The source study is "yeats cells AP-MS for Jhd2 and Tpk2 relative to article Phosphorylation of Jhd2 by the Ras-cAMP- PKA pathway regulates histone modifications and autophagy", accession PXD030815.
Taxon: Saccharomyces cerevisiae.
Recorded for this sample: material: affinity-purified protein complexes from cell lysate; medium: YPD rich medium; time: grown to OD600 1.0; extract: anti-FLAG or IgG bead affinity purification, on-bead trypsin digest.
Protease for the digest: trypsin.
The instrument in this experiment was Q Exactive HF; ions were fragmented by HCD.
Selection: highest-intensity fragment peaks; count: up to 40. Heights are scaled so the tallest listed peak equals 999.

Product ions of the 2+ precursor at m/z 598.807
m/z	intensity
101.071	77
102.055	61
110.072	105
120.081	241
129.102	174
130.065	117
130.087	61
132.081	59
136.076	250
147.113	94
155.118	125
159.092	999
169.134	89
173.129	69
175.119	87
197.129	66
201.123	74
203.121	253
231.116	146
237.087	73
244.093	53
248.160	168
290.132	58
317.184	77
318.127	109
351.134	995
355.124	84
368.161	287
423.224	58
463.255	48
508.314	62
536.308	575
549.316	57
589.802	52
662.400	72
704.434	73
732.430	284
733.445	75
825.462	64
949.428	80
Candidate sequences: {"QDQYLNFIR": "almost certain, 99%"}
Formula: C54H81N15O16
Backbone bonds with an ion: 5 of 8
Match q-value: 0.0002
Source protein: SIT4-associating protein SAP155 (SAP155, P43612)
Species: Saccharomyces cerevisiae
Stretches of unproven order: Q1-D2, N6-I8
Interpreted peaks:
136.076 → imm(Y)
120.081 → imm(F)
175.119 → y1
355.124 → b3-NH3
101.071 → a1
662.400 → y5
825.462 → y6
549.316 → y4
244.093 → b2
589.802 → precursor-H2O 2+